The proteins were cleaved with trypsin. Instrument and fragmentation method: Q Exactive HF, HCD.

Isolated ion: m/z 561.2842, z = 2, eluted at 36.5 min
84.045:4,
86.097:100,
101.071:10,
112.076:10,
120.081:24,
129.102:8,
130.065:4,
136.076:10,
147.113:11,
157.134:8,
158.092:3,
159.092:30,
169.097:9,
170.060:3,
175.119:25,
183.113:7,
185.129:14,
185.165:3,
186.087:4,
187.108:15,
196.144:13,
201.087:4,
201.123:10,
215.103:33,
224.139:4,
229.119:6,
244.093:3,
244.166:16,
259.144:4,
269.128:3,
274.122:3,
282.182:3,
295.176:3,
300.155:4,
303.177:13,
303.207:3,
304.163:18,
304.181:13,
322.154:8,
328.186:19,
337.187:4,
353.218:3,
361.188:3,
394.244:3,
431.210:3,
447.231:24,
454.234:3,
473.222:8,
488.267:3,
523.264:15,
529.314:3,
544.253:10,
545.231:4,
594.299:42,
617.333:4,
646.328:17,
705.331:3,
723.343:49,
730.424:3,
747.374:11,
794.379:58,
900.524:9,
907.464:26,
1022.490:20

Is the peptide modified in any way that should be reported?
No, nothing to report.

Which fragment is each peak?
175.119 y1 +R, 523.264 y4 +NFS, 594.299 y5 +A, 723.343 y6 +E, 794.379 y7 +A, 907.464 y8 +L, 454.234 y8++, 1022.490 y9 +D, 215.103 b2 +VD, 328.186 b3 +L, 158.092 y1-NH3, 705.331 y6-H2O, 187.108 a2, 157.134 internal LA-CO, 185.129 internal LA, 186.087 internal AN, 201.087 internal AE, 201.123 internal DL-CO, 229.119 internal DL, 300.155 internal DLA, 84.045 imm. E-H2O, 86.097 imm. L/I, 120.081 imm. F

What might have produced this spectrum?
{"VDLAEANFSR": "99%"}